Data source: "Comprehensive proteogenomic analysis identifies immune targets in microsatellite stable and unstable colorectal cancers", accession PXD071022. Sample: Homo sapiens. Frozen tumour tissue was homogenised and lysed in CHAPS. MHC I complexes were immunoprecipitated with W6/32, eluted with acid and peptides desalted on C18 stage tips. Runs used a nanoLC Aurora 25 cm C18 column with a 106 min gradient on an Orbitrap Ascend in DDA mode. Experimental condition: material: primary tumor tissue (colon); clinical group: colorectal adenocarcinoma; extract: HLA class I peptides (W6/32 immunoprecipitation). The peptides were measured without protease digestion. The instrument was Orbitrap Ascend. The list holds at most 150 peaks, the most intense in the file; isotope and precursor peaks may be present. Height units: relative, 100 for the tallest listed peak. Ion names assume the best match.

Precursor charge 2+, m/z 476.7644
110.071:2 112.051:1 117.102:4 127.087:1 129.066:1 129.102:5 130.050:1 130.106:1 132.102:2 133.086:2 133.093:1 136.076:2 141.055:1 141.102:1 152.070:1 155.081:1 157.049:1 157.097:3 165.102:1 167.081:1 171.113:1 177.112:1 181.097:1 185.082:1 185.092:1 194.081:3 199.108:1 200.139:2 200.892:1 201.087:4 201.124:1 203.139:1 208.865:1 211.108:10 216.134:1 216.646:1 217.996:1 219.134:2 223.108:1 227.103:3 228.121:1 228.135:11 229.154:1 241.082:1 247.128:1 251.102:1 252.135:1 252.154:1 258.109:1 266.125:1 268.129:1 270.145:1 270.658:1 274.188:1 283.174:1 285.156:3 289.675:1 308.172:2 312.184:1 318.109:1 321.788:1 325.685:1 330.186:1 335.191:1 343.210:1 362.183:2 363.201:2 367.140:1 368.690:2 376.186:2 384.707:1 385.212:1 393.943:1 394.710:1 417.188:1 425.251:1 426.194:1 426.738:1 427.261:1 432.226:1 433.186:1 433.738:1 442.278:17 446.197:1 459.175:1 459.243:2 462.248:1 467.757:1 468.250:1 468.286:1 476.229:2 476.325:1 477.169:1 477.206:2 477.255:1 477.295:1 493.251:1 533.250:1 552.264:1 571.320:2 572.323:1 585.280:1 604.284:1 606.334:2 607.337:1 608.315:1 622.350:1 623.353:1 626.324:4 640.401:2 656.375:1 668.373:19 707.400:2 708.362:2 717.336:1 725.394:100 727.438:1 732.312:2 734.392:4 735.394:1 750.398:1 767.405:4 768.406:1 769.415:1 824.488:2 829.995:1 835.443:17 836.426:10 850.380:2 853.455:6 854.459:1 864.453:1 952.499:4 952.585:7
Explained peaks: 127.087 = internal-GP-CO; 155.081 = internal-GP; 199.108 = internal-PE-CO; 200.139 = a2; 211.108 = b2-NH3; 227.103 = internal-PE; 228.135 = b2; 268.129 = b3-NH3; 274.188 = y2; 285.156 = b3; 325.685 = y6-H2O²⁺; 363.201 = y7²⁺; 425.251 = y4-NH3; 442.278 = y4; 467.757 = precursor-H2O²⁺; 468.250 = precursor-NH3²⁺; 571.320 = y5; 572.323 = y5 M+1; 668.373 = y6; 708.362 = y7-NH3; 725.394 = y7; 835.443 = b8; 836.426 = y8-NH3; 853.455 = y8; 854.459 = y8 M+1
Proposed peptide: VQGPEPARV - high
Modifications: none | Molecular formula: C41H69N13O13 | Calculated monoisotopic mass: 951.5138 Da | Error: +0.5 ppm | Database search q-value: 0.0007 | Protein: Putative divalent cation/proton antiporter TMEM165 (TMEM165, Q9HC07) | Location: 60-68
Probably co-isolated: GLHGQLQEA, 2+, precursor 476.75. Ions: 171.113 = b2; 308.172 = b3; 493.251 = b5; 606.334 = b6; 734.392 = b7